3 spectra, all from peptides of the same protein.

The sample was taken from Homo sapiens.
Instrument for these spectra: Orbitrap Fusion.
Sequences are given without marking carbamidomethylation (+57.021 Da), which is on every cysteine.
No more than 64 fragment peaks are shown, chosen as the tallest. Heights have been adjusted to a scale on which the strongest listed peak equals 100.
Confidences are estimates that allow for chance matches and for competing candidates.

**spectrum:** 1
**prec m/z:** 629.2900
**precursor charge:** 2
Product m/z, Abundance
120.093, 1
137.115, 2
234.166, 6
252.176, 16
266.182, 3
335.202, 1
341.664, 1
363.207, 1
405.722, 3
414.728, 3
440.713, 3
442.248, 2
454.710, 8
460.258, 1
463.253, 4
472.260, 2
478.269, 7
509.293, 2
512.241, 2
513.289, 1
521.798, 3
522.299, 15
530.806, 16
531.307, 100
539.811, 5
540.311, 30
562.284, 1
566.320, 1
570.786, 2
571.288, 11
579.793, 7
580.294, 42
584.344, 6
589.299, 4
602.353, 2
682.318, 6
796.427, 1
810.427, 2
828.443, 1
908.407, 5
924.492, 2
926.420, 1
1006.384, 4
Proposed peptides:
* R[+10.0083]VS[+79.9663]R[+10.0083]T[+79.9663]PEPK[+8.0142] (very high, 99%)
Assignments: 137.12 [y1-H2O], 234.17 [y2-H2O], 252.18 [y2], 266.18 [b2], 335.20 [b3-H3PO4], 341.66 [b5-H3PO4^2], 363.21 [y3-H2O], 454.71 [b7-H3PO4^2], 460.26 [y4-H2O], 478.27 [y4], 580.29 [p-H3PO4^2], 682.32 [b5-H3PO4], 908.41 [b7-H3PO4], 1006.38 [b7]

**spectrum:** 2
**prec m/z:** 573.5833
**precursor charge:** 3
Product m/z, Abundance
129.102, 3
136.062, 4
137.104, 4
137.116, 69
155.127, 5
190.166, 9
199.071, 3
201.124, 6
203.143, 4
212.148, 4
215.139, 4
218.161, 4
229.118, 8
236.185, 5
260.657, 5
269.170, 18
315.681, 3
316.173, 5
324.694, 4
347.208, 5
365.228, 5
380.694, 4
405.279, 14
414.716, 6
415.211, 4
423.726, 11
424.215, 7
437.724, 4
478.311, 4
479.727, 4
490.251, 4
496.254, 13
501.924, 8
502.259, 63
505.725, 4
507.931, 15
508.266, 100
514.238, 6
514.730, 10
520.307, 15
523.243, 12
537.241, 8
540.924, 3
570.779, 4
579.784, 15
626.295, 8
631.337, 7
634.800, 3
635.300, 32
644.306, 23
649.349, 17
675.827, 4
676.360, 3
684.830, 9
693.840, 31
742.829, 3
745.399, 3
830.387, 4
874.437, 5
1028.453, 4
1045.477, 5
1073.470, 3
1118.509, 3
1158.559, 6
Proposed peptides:
* K[+8.0142]VELS[+79.9663]ES[+79.9663]EEDK[+8.0142]GGK[+8.0142] (very high, 99%)
Assignments: 137.12 [y1-H2O], 155.13 [y1], 203.14 [y4^2], 212.15 [y2], 236.19 [b2], 260.66 [y5^2], 269.17 [y3], 316.17 [y6-H2O^2], 365.23 [b3], 380.69 [y7-H2O^2], 405.28 [y4], 478.31 [b4], 520.31 [y5], 540.92 [p-H3PO4^3], 631.34 [y6-H2O], 649.35 [y6], 742.83 [y13-H3PO4^2]

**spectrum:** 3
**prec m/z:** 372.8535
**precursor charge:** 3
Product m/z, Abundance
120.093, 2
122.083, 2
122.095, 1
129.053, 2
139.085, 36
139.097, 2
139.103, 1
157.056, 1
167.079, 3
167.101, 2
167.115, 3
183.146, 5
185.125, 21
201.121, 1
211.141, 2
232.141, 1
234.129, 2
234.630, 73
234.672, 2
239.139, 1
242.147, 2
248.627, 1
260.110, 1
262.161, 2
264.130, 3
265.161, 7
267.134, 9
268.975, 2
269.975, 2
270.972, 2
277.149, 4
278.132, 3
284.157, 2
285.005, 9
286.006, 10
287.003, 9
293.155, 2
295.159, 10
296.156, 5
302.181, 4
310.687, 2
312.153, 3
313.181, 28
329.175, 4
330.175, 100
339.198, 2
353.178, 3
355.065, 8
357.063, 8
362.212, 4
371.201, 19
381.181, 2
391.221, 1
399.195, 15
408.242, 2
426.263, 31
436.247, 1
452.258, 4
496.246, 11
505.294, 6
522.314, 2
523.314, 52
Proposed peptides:
* R[+10.0083]YS[+79.9663]PPIQR[+10.0083] (very high, 99%)
Assignments: 167.12 [y1-H2O], 183.15 [int(PI-CO)], 185.13 [y1], 211.14 [int(PI)], 242.15 [int(IQ)], 248.63 [b4-H3PO4^2], 262.16 [y4^2], 296.16 [y2-NH3], 302.18 [a2], 310.69 [y5^2], 313.18 [y2], 330.18 [b2], 339.20 [int(PIQ)], 399.20 [b3-H3PO4], 426.26 [y3], 436.25 [int(PPIQ)], 496.25 [b4-H3PO4], 523.31 [y4]

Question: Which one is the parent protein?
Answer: Serine/arginine repetitive matrix protein 1 (SRRM1, Q8IYB3).

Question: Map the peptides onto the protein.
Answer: KVELSESEEDKGGK (459-472), RYSPPIQR (595-602), RVSRTPEPK (723-731).

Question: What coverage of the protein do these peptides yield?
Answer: Of the 904 residues in the protein, the peptides cover 31, or 3%.